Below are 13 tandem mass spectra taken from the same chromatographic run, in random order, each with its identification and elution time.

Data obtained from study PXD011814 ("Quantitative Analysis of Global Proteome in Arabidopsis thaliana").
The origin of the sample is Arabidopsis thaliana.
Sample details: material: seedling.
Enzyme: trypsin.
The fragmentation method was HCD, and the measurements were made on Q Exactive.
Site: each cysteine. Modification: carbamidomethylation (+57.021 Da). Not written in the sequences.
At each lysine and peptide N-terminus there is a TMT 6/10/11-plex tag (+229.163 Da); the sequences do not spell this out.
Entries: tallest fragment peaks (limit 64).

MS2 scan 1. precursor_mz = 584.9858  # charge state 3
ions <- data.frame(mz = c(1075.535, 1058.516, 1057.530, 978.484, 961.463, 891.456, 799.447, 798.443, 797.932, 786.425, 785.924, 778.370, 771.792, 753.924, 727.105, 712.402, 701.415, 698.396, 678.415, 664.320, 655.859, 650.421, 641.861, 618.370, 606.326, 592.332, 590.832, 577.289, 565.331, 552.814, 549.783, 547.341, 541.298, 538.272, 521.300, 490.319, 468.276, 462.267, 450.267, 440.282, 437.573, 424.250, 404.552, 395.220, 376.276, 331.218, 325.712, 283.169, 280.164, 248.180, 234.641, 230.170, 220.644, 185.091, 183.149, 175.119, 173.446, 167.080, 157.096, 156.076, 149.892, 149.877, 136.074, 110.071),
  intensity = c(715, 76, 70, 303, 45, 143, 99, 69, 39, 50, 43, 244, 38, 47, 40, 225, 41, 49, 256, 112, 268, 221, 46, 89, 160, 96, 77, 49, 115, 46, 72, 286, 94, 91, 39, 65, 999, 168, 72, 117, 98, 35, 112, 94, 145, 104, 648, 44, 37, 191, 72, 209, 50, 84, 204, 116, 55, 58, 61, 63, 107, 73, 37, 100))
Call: THPIPSLNSDTSVR [almost certain]
Annotation: 110.07 [immonium H], 157.10 [int(PS-CO)], 167.08 [int(PS-H2O)], 175.12 [y1], 185.09 [int(PS)], 230.17 [intact tag], 234.64 [b2^2], 283.17 [b3^2], 331.22 [b1], 440.28 [a2], 450.27 [b2-H2O], 462.27 [y4], 468.28 [b2], 538.27 [y10^2], 565.33 [b3], 577.29 [y5], 650.42 [a4], 664.32 [y6], 678.42 [b4], 778.37 [y7], 891.46 [y8], 961.46 [y9-NH3], 978.48 [y9], 1057.53 [y10-H2O], 1058.52 [y10-NH3], 1075.54 [y10]
Eluted at 17.8 min

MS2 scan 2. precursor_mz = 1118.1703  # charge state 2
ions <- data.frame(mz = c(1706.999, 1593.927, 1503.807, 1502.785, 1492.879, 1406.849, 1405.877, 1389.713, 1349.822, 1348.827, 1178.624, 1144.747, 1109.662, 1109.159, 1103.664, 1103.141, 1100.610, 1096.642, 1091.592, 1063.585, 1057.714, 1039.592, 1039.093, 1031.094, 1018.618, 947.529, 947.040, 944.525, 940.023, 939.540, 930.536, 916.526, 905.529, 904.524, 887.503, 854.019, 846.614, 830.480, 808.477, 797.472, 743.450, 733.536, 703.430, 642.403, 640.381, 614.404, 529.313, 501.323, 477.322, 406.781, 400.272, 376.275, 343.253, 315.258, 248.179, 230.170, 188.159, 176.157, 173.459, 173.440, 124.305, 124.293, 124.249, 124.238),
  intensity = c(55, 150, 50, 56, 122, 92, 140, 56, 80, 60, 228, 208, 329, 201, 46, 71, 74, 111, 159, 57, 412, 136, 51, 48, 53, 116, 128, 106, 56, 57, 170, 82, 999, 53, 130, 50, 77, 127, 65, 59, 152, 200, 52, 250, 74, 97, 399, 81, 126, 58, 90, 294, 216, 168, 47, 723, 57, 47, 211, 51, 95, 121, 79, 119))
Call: IGEITSGGFSPNLKK [almost certain]
Annotation: 230.17 [intact tag], 315.26 [a1], 343.25 [b1], 376.28 [y1], 400.27 [b2], 501.32 [a3], 529.31 [b3], 614.40 [a4], 642.40 [b4], 703.43 [y9^2], 733.54 [y2], 743.45 [b5], 797.47 [y11^2], 830.48 [b6], 846.61 [y3], 854.02 [y12^2], 887.50 [b7], 916.53 [a8], 930.54 [b14^2], 944.53 [b8], 947.04 [y14^2], 1057.71 [y5], 1091.59 [b9], 1109.16 [precursor-H2O^2], 1109.66 [precursor-NH3^2], 1144.75 [y6], 1178.62 [b10], 1348.83 [y8], 1349.82 [y8 iso1], 1389.71 [b12], 1405.88 [y9], 1492.88 [y10], 1502.79 [b13], 1593.93 [y11], 1707.00 [y12]
Eluted at 26.8 min

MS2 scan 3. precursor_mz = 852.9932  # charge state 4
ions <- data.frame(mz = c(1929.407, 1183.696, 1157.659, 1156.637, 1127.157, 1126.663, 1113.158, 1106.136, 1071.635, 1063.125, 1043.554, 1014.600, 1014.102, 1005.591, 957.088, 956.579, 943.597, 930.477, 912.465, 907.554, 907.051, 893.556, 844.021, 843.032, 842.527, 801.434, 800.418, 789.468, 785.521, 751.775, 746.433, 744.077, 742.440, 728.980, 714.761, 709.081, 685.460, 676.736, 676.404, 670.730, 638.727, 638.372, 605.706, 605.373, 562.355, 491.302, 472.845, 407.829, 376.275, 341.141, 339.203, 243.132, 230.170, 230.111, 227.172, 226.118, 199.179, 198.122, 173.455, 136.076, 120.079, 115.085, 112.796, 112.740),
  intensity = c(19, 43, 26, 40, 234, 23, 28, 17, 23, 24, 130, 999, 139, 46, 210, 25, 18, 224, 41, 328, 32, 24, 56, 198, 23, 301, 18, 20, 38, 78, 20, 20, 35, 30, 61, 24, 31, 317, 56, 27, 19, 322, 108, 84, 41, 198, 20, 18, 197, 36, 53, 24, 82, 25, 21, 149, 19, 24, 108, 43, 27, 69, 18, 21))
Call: KKPTLNSLDEVDPQLLEYFDK [almost certain]
Annotation: 120.08 [immonium F], 136.08 [immonium Y], 198.12 [int(PQ-CO)], 226.12 [int(PQ)], 230.17 [intact tag], 243.13 [int(LE)], 339.20 [int(PQL)], 376.28 [y1], 472.85 [b2^2], 491.30 [y2], 562.36 [b9^3], 605.37 [b10^3], 605.71 [b10^3 iso1], 638.37 [y3], 676.74 [b12^3], 685.46 [b6^2], 709.08 [b13^3], 728.98 [b7^2], 751.78 [b14^3], 785.52 [b8^2], 789.47 [b15^3], 801.43 [y4], 843.03 [b9^2], 907.55 [b10^2], 912.47 [y5-H2O], 930.48 [y5], 957.09 [b11^2], 1005.59 [b12-H2O^2], 1014.60 [b12^2], 1043.55 [y6], 1063.13 [b13^2], 1127.16 [b14^2], 1156.64 [y7], 1183.70 [b15^2]
Eluted at 32.7 min

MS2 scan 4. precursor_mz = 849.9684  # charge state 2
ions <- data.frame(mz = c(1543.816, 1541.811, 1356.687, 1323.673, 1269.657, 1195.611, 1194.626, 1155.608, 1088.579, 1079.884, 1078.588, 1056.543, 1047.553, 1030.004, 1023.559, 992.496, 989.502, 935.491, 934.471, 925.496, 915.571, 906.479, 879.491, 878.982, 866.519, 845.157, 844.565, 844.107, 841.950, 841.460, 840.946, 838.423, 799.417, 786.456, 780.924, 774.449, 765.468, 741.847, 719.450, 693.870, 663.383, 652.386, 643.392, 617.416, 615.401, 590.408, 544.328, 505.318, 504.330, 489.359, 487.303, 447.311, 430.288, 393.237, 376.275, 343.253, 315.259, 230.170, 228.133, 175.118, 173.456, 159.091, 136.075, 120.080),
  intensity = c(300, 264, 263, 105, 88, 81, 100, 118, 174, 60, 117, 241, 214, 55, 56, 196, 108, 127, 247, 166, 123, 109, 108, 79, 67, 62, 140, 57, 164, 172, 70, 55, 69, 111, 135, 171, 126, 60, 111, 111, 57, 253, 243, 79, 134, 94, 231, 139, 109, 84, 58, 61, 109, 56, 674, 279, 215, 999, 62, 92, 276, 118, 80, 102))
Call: ISNVMCIFEK [almost certain]
Annotation: 120.08 [immonium F], 230.17 [intact tag], 315.26 [a1], 343.25 [b1], 376.28 [y1], 430.29 [b2], 487.30 [y2-H2O], 505.32 [y2], 544.33 [b3], 615.40 [a4], 643.39 [b4], 652.39 [y3], 765.47 [y4], 774.45 [b5], 841.46 [precursor-NH3^2], 906.48 [a6], 925.50 [y5], 934.47 [b6], 1047.55 [b7], 1056.54 [y6], 1155.61 [y7], 1194.63 [b8], 1269.66 [y8], 1323.67 [b9], 1356.69 [y9]
Eluted at 34.3 min

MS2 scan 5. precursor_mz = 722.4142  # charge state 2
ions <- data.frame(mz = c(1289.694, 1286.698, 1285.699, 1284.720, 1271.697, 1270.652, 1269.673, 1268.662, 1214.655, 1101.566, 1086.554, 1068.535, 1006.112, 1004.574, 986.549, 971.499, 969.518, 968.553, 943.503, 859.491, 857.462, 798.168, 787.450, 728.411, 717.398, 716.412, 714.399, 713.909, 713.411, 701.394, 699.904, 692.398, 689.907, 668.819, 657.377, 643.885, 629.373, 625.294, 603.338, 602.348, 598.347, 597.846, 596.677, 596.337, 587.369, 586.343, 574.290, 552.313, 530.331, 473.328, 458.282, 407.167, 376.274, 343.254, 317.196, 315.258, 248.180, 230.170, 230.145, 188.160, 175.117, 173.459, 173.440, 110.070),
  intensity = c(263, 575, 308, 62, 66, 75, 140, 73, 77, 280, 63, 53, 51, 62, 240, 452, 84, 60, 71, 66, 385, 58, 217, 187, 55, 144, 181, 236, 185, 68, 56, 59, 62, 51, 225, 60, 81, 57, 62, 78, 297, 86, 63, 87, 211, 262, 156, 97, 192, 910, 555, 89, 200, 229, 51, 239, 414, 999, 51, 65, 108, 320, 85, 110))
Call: IDQAAENPK [almost certain]
Annotation: 230.17 [intact tag], 315.26 [a1], 343.25 [b1], 376.27 [y1], 458.28 [b2], 473.33 [y2], 586.34 [b3], 587.37 [y3], 657.38 [b4], 713.41 [precursor-H2O^2], 713.91 [precursor-NH3^2], 716.41 [y4], 728.41 [b5], 787.45 [y5], 857.46 [b6], 943.50 [a7], 968.55 [y7-H2O], 969.52 [y7-NH3], 971.50 [b7], 986.55 [y7], 1068.54 [b8], 1101.57 [y8]
Eluted at 17.3 min

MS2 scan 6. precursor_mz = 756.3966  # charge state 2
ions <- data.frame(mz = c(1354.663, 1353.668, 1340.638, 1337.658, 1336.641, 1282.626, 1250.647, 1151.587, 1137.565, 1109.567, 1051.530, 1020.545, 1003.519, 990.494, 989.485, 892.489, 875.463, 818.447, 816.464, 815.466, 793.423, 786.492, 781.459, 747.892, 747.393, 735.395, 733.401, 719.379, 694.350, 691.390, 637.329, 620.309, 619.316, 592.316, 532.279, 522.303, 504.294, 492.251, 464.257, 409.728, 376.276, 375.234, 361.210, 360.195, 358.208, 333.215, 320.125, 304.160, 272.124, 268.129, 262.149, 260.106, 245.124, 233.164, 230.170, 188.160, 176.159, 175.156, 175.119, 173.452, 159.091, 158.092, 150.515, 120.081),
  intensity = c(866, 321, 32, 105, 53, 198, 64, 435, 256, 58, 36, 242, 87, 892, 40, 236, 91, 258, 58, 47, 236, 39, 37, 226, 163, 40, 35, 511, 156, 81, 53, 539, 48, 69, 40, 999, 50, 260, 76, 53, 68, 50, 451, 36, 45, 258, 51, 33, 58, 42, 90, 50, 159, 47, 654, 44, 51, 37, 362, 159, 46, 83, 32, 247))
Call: MMQVVGDFISR [almost certain]
Annotation: 120.08 [immonium F], 158.09 [y1-NH3], 175.12 [y1], 230.17 [intact tag], 245.12 [y2-NH3], 260.11 [int(MQ)], 262.15 [y2], 272.12 [int(VGD)], 320.13 [int(GDF)], 333.22 [a1], 358.21 [y3-NH3], 361.21 [b1], 375.23 [y3], 464.26 [a2], 492.25 [b2], 504.29 [y4-H2O], 522.30 [y4], 592.32 [a3], 619.32 [y5-H2O], 620.31 [b3], 637.33 [y5], 694.35 [y6], 719.38 [b4], 747.39 [precursor-H2O^2], 747.89 [precursor-NH3^2], 793.42 [y7], 818.45 [b5], 875.46 [b6], 892.49 [y8], 990.49 [b7], 1003.52 [y9-NH3], 1020.55 [y9], 1109.57 [a8], 1137.57 [b8], 1151.59 [y10], 1250.65 [b9]
Eluted at 33.9 min

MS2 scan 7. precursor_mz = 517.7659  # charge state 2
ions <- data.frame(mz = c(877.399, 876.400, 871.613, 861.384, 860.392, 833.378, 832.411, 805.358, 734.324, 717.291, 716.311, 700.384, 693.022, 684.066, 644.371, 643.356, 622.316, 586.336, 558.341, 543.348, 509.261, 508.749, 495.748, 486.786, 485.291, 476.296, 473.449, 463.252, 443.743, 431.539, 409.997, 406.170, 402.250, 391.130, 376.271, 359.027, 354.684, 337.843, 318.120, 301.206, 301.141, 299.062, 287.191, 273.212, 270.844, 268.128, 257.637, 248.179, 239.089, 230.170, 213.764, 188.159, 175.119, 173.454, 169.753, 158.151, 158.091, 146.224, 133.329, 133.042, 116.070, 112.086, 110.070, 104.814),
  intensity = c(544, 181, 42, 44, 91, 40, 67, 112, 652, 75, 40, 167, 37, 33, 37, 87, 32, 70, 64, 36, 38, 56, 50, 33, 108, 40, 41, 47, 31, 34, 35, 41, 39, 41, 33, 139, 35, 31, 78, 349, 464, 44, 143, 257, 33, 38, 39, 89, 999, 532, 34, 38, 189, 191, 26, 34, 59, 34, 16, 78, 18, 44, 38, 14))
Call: APSTGGCR [highly likely]
Annotation: 112.09 [immonium R-NH3], 133.04 [immonium C(cam)], 158.09 [y1-NH3], 175.12 [y1], 230.17 [intact tag], 273.21 [a1], 301.21 [b1], 318.12 [y2-NH3], 485.29 [b3], 509.26 [precursor-NH3^2], 558.34 [a4], 586.34 [b4], 643.36 [b5], 700.38 [b6], 716.31 [y7-H2O], 717.29 [y7-NH3], 734.32 [y7]
Eluted at 9.4 min

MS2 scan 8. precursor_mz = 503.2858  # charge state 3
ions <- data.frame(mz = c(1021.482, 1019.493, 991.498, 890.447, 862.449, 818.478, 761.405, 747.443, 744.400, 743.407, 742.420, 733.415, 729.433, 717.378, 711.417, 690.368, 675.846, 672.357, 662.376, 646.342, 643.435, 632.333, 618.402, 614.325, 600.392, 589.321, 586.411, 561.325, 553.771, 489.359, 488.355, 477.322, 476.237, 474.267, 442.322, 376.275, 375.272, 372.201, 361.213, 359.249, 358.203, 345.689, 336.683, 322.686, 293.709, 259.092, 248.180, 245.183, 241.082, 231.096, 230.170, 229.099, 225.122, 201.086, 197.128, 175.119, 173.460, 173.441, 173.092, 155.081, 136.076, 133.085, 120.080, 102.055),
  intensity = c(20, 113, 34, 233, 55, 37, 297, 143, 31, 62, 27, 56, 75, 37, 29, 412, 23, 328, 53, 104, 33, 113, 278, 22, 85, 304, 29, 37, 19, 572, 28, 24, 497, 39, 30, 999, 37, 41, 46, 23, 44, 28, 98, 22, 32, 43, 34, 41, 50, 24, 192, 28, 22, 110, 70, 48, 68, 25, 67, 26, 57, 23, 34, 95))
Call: MDLTAEELK [almost certain]
Annotation: 102.06 [immonium E], 155.08 [int(TA-H2O)], 173.09 [int(TA)], 201.09 [int(AE)], 230.17 [intact tag], 231.10 [int(EE-CO)], 241.08 [int(EE-H2O)], 245.18 [y2^2], 259.09 [int(EE)], 359.25 [y1-NH3], 361.21 [b1], 376.28 [y1], 476.24 [b2], 489.36 [y2], 561.33 [a3], 589.32 [b3], 600.39 [y3-H2O], 618.40 [y3], 662.38 [a4], 672.36 [b4-H2O], 690.37 [b4], 729.43 [y4-H2O], 733.42 [a5], 747.44 [y4], 761.41 [b5], 818.48 [y5], 862.45 [a6], 890.45 [b6], 991.50 [a7], 1019.49 [b7]
Eluted at 26.8 min

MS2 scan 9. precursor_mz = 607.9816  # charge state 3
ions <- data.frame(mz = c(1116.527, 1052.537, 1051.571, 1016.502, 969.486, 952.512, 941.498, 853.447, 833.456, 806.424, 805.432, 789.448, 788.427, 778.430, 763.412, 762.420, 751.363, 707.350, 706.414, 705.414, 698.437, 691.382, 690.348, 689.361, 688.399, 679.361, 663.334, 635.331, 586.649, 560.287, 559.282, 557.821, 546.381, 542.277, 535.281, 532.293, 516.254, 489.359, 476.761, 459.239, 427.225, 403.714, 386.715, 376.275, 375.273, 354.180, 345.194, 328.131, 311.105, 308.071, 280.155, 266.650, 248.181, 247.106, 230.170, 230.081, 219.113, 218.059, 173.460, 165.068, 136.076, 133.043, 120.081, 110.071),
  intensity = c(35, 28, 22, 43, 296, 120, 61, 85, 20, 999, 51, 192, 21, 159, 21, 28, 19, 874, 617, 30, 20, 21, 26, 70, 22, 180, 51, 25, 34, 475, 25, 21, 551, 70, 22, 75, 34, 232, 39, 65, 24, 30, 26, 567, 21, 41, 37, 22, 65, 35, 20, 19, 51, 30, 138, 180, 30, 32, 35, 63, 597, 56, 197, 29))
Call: DNTFVYM(+15.99)CGLK [almost certain]
Annotation: 120.08 [immonium F], 133.04 [immonium C(cam)], 136.08 [immonium Y], 218.06 [int(CG)], 230.17 [intact tag], 308.07 [int(M(+15.99)C)], 311.11 [int(YM(+15.99))], 345.19 [b1], 376.28 [y1], 427.23 [y5^2], 459.24 [b2], 489.36 [y2], 532.29 [a3], 542.28 [b3-H2O], 546.38 [y3], 560.29 [b3], 586.65 [precursor-CH4SO^3], 679.36 [a4], 688.40 [y4-H2O], 706.41 [y4], 707.35 [b4], 778.43 [a5], 789.45 [y5-CH4SO], 806.42 [b5], 853.45 [y5], 941.50 [a6], 952.51 [y6-CH4SO], 969.49 [b6], 1016.50 [y6], 1116.53 [b7]
Eluted at 25.4 min

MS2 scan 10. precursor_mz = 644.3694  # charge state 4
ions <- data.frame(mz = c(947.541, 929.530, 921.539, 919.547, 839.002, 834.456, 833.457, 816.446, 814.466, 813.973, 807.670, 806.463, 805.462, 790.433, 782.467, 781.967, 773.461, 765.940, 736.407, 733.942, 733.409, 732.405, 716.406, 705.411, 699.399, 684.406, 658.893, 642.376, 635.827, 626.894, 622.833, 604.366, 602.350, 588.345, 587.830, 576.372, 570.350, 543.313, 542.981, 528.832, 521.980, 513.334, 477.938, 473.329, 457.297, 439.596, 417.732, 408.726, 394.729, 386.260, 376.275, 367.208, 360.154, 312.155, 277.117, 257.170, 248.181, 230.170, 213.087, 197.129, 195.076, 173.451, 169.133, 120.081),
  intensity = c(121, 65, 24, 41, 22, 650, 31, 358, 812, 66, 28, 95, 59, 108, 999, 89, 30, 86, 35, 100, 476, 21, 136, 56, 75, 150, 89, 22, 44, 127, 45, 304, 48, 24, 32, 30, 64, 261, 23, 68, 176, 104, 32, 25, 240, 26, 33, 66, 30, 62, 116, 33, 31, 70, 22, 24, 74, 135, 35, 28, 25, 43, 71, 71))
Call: GVAFETIPVDLM(+15.99)KGEHK [almost certain]
Annotation: 120.08 [immonium F], 169.13 [int(PV-CO)], 197.13 [int(PV)], 230.17 [intact tag], 257.17 [y2^2], 277.12 [int(FE)], 312.16 [int(PVD)], 376.28 [y1], 386.26 [b2], 439.60 [y7^3], 457.30 [b3], 477.94 [y8^3], 513.33 [y2], 528.83 [y5^2], 543.31 [y10^3], 570.35 [y6-CH4SO^2], 576.37 [a4], 602.35 [y6^2], 604.37 [b4], 626.89 [y7-CH4SO^2], 642.38 [y3], 658.89 [y7^2], 684.41 [y8-CH4SO^2], 699.40 [y4], 705.41 [a5], 716.41 [y8^2], 733.41 [b5], 733.94 [y9-CH4SO^2], 765.94 [y9^2], 782.47 [y10-CH4SO^2], 805.46 [y10-H2O^2], 806.46 [a6], 814.47 [y10^2], 816.45 [b6-H2O], 834.46 [b6], 919.55 [a7], 921.54 [y12^2], 929.53 [b7-H2O], 947.54 [b7]
Eluted at 26.6 min

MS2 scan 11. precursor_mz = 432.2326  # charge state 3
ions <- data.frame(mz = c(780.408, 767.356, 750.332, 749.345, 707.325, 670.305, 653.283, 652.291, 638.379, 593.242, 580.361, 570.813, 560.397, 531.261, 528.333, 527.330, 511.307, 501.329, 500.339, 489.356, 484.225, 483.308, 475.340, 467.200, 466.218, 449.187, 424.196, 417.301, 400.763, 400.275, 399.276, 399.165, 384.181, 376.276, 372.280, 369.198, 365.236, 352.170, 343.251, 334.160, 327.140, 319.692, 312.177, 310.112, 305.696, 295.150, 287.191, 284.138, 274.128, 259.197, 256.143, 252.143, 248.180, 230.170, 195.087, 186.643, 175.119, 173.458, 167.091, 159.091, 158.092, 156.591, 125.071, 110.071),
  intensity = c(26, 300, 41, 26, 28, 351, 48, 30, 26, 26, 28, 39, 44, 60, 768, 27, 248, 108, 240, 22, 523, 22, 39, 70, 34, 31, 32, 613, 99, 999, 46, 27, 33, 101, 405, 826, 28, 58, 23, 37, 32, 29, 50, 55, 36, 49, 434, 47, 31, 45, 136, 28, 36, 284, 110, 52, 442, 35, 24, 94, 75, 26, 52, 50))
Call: GLQPWDGHR [almost certain]
Annotation: 110.07 [immonium H], 156.59 [y2^2], 158.09 [y1-NH3], 159.09 [immonium W], 167.09 [int(GH-CO)], 175.12 [y1], 195.09 [int(GH)], 230.17 [intact tag], 256.14 [int(PW-CO)], 259.20 [a1], 284.14 [int(PW)], 287.19 [b1], 295.15 [y2-NH3], 310.11 [int(DGH)], 312.18 [y2], 327.14 [y5-NH3^2], 352.17 [y3-NH3], 369.20 [y3], 372.28 [a2], 384.18 [y6^2], 399.17 [int(PWD)], 400.28 [b2], 466.22 [y4-H2O], 467.20 [y4-NH3], 484.23 [y4], 500.34 [a3], 511.31 [b3-NH3], 528.33 [b3], 593.24 [int(PWDGH)], 652.29 [y5-H2O], 653.28 [y5-NH3], 670.31 [y5], 749.35 [y6-H2O], 750.33 [y6-NH3], 767.36 [y6]
Eluted at 18.4 min

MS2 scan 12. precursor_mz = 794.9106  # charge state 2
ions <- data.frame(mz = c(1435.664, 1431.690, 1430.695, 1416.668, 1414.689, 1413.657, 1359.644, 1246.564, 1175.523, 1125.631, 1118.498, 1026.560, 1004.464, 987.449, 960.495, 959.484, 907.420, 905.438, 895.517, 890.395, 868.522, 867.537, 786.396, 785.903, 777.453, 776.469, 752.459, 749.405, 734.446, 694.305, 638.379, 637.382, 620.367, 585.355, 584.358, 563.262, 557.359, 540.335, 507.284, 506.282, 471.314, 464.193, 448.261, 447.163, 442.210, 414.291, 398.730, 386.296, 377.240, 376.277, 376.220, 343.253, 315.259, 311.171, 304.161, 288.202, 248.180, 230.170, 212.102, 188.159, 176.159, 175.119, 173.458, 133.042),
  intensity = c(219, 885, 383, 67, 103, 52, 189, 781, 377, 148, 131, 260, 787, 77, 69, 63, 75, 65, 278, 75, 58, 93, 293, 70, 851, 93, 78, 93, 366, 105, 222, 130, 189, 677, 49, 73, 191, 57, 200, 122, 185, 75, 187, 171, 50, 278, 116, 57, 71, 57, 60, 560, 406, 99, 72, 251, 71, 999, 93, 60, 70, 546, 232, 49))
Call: LAGNPNVMVCER [almost certain]
Annotation: 133.04 [immonium C(cam)], 175.12 [y1], 212.10 [int(NP)], 230.17 [intact tag], 304.16 [y2], 311.17 [int(PNV)], 315.26 [a1], 343.25 [b1], 386.30 [a2], 414.29 [b2], 442.21 [int(PNVM)], 447.16 [y3-NH3], 464.19 [y3], 471.31 [b3], 557.36 [a4], 563.26 [y4], 585.36 [b4], 694.31 [y5], 785.90 [precursor-H2O^2], 786.40 [precursor-NH3^2], 890.40 [y7-NH3], 895.52 [b7], 907.42 [y7], 987.45 [y8-NH3], 1004.46 [y8], 1026.56 [b8], 1118.50 [y9], 1125.63 [b9], 1175.52 [y10], 1246.56 [y11], 1414.69 [b11]
Eluted at 21.4 min

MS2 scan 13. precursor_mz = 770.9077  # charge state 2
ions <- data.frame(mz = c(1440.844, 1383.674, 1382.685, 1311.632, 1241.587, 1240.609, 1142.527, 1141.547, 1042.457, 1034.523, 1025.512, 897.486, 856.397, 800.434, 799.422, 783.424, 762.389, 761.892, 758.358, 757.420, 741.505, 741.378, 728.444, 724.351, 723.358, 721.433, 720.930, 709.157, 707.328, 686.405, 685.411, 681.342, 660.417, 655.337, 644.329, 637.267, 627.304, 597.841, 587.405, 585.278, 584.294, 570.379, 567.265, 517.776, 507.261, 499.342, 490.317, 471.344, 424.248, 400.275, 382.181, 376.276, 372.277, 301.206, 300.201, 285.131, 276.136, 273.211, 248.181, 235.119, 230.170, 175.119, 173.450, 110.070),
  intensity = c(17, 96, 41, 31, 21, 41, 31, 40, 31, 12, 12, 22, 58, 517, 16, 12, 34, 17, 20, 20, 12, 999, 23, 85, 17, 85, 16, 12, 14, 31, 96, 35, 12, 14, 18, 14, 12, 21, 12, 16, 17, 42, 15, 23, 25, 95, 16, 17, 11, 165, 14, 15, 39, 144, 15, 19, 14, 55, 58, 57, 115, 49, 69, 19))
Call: AVVADDPHFQGR [almost certain]
Annotation: 110.07 [immonium H], 175.12 [y1], 230.17 [intact tag], 235.12 [int(PH)], 273.21 [a1], 276.14 [int(FQ)], 285.13 [int(HF)], 301.21 [b1], 372.28 [a2], 400.28 [b2], 471.34 [a3], 499.34 [b3], 507.26 [y4], 517.78 [b8^2], 567.27 [int(PHFQG)], 570.38 [b4], 627.30 [y5-NH3], 644.33 [y5], 655.34 [b10^2], 685.41 [b5], 724.35 [y6-NH3], 741.38 [y6], 761.89 [precursor-H2O^2], 762.39 [precursor-NH3^2], 800.43 [b6], 856.40 [y7], 897.49 [b7], 1042.46 [y9], 1141.55 [y10], 1240.61 [y11]
Eluted at 17.0 min